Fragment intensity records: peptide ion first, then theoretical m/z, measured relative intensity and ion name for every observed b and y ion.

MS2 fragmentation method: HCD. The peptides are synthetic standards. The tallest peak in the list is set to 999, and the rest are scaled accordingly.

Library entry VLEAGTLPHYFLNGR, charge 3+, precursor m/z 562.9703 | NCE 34
175.119 722 y1+
213.160 295 b2+
453.733 245 y7++
502.259 406 y8++
606.336 270 y5+
637.836 81 y11++
673.354 134 y12++
769.399 436 y6+
906.458 164 y7+
1003.511 999 y8+
1217.643 72 y10+

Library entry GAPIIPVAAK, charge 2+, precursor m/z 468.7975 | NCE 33
129.066 53 b2+
147.113 198 y1+
218.150 124 y2+
226.119 84 b3+
289.187 213 y3+
339.203 189 b4+
388.255 30 y4+
404.768 343 y8++
452.287 69 b5+
485.308 999 y5+
598.392 762 y6+
711.476 277 y7+
808.529 87 y8+

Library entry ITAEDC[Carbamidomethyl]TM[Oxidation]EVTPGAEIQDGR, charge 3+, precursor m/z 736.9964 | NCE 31
175.119 773 y1+
215.139 107 b2+
232.140 305 y2+
238.117 21 y4++
347.167 112 y3+
394.698 44 y7++
415.219 83 b4+
423.209 34 y8++
471.736 354 y9++
475.226 169 y4+
522.259 128 y10++
530.246 86 b5+
717.353 138 y6+
788.390 105 y7+
791.324 18 b7+
845.411 211 y8+
942.464 999 y9+
1043.512 261 y10+
1142.580 20 y11+
1166.470 10 b10+
1271.623 21 y12+

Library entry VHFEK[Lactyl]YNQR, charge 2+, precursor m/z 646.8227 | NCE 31
175.119 558 y1+
237.135 999 b2+
303.178 15 y2+
357.184 19 b5++
384.203 179 b3+
417.220 79 y3+
455.225 9 y6++
513.246 15 b4+
528.759 5 y7++
580.284 126 y4+
597.289 553 y8++
713.362 44 b5+
780.400 160 y5+
876.425 20 b6+
909.442 348 y6+
990.468 7 b7+
1056.511 953 y7+
1193.570 36 y8+

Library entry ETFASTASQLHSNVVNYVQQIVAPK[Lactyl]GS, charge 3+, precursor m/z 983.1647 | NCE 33
106.050 10 y1+
163.071 16 y2+
231.098 17 b2+
363.187 136 y3+
378.166 40 b3+
449.203 29 b4+
460.240 999 y4+
531.277 223 y5+
630.346 13 y6+
687.818 17 b13++
737.352 31 b14++
843.908 43 b16++
925.439 98 b17++
974.974 28 b18++
1036.495 12 b10+
1039.003 14 b19++
1103.032 26 b20++
1159.574 17 b21++
1173.553 26 b11+
1260.585 15 b12+
1374.628 32 b13+
1473.697 62 b14+
1572.765 87 b15+
1686.808 39 b16+
1849.871 25 b17+
1948.940 30 b18+

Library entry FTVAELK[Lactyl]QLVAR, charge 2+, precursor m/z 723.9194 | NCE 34
175.119 195 y1+
246.156 222 y2+
249.123 253 b2+
345.224 191 y3+
348.192 96 b3+
393.745 26 y6++
419.229 53 b4+
450.287 23 y7++
458.309 162 y4+
548.271 22 b5+
586.367 325 y5+
786.483 555 y6+
899.567 532 y7+
1028.610 712 y8+
1099.647 999 y9+
1198.715 371 y10+
1299.763 43 y11+

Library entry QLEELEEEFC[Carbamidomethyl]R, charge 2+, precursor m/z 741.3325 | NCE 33
175.119 190 y1+
242.150 174 b2+
335.150 136 y2+
371.193 140 b3+
482.218 465 y3+
500.235 39 b4+
611.261 320 y4+
740.303 546 y5+
869.346 982 y6+
982.430 790 y7+
1111.472 509 y8+
1240.515 999 y9+
1353.599 125 y10+

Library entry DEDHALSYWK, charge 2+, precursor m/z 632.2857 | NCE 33
147.113 999 y1+
245.077 259 b2+
333.192 730 y2+
341.146 34 b6++
360.104 65 b3+
452.737 341 y7++
496.255 178 y3+
497.163 550 b4+
510.251 230 y8++
568.200 900 b5+
574.772 51 y9++
583.287 345 y4+
681.284 635 b6+
696.372 349 y5+
767.409 695 y6+
768.316 489 b7+
904.468 182 y7+
931.379 256 b8+
1019.495 143 y8+
1117.458 78 b9+

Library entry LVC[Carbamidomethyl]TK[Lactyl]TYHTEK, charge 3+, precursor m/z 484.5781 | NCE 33
147.113 374 y1+
213.160 382 b2+
257.635 27 y4++
276.155 174 y2+
339.166 20 y5++
377.203 531 y3+
389.690 33 y6++
489.748 205 y7++
514.262 581 y4+
540.272 288 y8++
669.822 23 y10++
677.325 425 y5+
775.402 16 b6+
778.373 999 y6+
978.489 820 y7+
1079.537 524 y8+

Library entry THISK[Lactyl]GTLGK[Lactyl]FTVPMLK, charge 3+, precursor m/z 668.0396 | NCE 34
147.113 80 y1+
239.114 195 b2+
260.197 149 y2+
320.177 14 b5++
348.687 11 b6++
352.198 164 b3+
391.237 56 y3+
399.211 37 b7++
439.230 55 b4+
488.290 999 y4+
518.299 18 y8++
584.322 14 b10++
587.359 135 y5+
639.346 105 b5+
682.386 18 y12++
688.406 276 y6+
696.367 102 b6+
708.380 8 b12++
797.415 175 b7+
835.475 422 y7+
882.502 25 y15++
910.499 101 b8+
928.503 8 b16++
967.521 134 b9+
1035.591 52 y8+
1092.612 161 y9+
1167.637 84 b10+
1205.696 21 y10+
1314.705 7 b11+

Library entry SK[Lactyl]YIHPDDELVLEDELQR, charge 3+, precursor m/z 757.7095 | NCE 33
175.119 148 y1+
288.155 182 b2+
303.178 78 y2+
416.262 132 y3+
451.219 122 b3+
451.733 21 y7++
457.224 7 b7++
514.738 45 b8++
545.304 271 y4+
564.303 44 b4+
579.259 229 b9++
635.801 80 b10++
660.331 538 y5+
685.335 14 b11++
701.362 257 b5+
789.374 783 y6+
854.413 25 y14++
902.458 999 y7+
913.441 28 b7+
992.487 33 y16++
1001.526 309 y8+
1028.468 96 b8+
1114.610 34 y9+
1157.511 603 b9+
1270.595 524 b10+
1358.680 9 y11+
1369.663 210 b11+
1473.707 8 y12+
1482.747 9 b12+
1570.760 66 y13+